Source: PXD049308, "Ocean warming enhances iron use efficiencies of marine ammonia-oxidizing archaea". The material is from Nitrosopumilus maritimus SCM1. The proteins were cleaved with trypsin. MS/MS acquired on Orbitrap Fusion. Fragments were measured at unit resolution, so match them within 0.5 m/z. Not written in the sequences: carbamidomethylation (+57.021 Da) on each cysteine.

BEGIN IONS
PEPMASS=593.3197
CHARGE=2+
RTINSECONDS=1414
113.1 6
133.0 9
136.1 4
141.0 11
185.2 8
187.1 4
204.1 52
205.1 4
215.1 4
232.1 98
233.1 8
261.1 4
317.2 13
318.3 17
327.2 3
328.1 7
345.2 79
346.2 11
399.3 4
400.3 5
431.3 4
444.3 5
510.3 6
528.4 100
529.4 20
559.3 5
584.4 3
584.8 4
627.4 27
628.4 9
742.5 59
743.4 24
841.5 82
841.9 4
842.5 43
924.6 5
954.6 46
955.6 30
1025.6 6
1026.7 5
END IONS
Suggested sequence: CAIVDVPLGGGK
How sure: 0.99
PTMs: only the fixed ones | Chemical formula: C51H88N14O16S | Calculated monoisotopic mass: 1184.6223 Da | Error: +2.1 ppm | Organism: Nitrosopumilus maritimus | Residues whose order the peaks leave open: G10-K12
Interpreted peaks: 133.0 (a1); 187.1 (y2-NH3); 204.1 (y2 or a2); 215.1 (b2-NH3); 232.1 (b2); 261.1 (y3); 317.2 (a3); 318.3 (y4); 327.2 (b3-H2O); 328.1 (b3-NH3); 345.2 (b3); 431.3 (y5); 444.3 (b4); 510.3 (y6-H2O); 528.4 (y6); 529.4 (y6 isotope); 559.3 (b5); 584.4 (precursor-H2O^2); 627.4 (y7); 628.4 (y7 isotope); 742.5 (y8); 743.4 (y8 isotope); 841.5 (y9); 954.6 (y10); 955.6 (y10 isotope); 1025.6 (y11); 1026.7 (y11 isotope)